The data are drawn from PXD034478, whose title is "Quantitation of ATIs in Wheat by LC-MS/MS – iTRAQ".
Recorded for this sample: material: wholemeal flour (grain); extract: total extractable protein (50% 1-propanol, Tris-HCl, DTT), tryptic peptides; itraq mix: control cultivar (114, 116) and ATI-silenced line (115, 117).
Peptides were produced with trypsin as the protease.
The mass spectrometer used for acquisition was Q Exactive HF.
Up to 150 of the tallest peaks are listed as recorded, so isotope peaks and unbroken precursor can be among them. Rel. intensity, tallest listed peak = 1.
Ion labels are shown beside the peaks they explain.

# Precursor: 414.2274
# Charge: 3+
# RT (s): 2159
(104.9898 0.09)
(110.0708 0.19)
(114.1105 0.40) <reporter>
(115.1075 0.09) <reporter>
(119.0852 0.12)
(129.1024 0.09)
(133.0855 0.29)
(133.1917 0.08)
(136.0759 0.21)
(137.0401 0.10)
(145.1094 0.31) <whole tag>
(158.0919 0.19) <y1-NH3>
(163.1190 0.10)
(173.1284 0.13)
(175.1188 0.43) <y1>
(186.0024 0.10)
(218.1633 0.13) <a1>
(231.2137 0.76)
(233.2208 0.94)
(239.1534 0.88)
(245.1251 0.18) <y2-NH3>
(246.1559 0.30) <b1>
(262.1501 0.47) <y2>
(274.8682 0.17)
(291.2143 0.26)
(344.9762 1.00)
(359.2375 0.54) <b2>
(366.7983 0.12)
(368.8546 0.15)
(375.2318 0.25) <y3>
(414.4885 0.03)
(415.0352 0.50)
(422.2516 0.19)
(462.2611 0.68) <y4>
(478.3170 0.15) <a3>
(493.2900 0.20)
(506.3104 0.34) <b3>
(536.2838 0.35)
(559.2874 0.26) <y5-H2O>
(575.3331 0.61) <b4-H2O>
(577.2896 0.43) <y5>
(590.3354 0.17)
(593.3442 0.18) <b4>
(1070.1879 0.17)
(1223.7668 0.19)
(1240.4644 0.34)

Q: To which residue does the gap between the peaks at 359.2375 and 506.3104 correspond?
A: Between the peaks lies a gap of 147.0729, matching phenylalanine (F), for which the residue mass is 147.0684.

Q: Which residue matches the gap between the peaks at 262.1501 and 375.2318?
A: Observed difference: 113.0817. Matching residue: leucine or isoleucine (L/I). Residue mass: 113.0841.

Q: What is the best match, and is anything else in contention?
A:
#1 (itraq4)-TLFSADSISR: 0.99

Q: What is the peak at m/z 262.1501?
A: It is y2 at m/z 262.1501: the last 2 residues (SR), charge 1+.

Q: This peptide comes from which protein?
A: Alanine aminotransferase 2 (TRITD_1Av1G031790, A0A9R0USJ4, Triticum turgidum), residues 91 to 100; number of other genes with the same peptide: 2.

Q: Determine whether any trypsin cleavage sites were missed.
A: No site was missed.